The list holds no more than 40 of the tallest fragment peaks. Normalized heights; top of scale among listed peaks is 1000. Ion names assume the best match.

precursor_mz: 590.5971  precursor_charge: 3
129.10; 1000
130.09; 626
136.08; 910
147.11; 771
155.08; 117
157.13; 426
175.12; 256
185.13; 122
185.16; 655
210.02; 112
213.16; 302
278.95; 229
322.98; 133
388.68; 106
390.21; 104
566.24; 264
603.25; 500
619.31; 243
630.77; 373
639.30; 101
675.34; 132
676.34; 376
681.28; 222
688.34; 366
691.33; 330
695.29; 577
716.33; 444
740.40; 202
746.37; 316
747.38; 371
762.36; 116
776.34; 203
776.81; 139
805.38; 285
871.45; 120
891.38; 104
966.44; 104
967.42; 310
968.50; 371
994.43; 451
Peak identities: y_1 +K = 147.11, y_5 = 639.30, y_6(2+) +H = 388.68, y_7 +D = 891.38, b_5 = 603.25, b_6 +I = 716.33, b_8 +YD = 994.43, b_9(2+) +H = 566.24, b_10(2+) +E = 630.77, b_11(2+) +E = 695.29, b_12(2+) +Y = 776.81, y_1-H2O = 129.10, y_1-NH3 = 130.09, a_6 = 688.34, imm Y = 136.08
Match: RMEEGIYDHEEYAK - near certain, 99%
Chemical formula: C76H112N20O27S
Mass error: -1.8 ppm
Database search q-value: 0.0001
Precursor neutral mass: 1768.769 Da
Residues whose order the peaks leave open: R1-G5

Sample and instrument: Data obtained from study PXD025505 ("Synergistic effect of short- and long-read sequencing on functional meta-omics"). The sample: organism: human gut metagenome; material: feces; clinical group: healthy; extract: protein fraction from sequential DNA/RNA/protein extraction, in-gel tryptic digest. Protease for the digest: trypsin. For these measurements the instrument was Q Exactive HF.